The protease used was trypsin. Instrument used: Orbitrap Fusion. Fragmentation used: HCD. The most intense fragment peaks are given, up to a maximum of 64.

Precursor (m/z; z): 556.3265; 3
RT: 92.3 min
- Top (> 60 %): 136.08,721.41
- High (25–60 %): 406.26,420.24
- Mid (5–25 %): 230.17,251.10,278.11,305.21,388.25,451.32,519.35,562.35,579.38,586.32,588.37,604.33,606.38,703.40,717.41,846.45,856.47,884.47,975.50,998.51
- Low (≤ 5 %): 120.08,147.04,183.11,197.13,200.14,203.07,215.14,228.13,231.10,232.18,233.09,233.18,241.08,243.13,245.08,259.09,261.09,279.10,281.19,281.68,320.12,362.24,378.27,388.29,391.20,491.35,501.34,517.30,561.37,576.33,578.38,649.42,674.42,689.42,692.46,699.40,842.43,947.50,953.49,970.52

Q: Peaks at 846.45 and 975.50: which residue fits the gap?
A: A difference of 129.05 is observed; it matches glutamate (E), residue mass 129.04.

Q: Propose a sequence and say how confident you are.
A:
1. [TMTpro]-DPSLEEIQK[TMTpro] [highly likely]

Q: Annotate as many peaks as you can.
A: y2-NH3²⁺ (281.68), intact tag (305.21), b1 (420.24), y1 (451.32), b2 (517.30), y2-H2O (561.37), y2-NH3 (562.35), a3 (576.33), y2 (579.38), b3-H2O (586.32), b3 (604.33), a4 (689.42), y3 (692.46), b4-H2O (699.40), b4 (717.41), b5 (846.45), a6 (947.50), b6 (975.50)

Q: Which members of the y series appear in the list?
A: y1, y2 and y3.

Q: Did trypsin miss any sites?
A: None were missed.

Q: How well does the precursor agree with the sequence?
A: A theoretical m/z of 556.3218 puts the error at +8.5 ppm.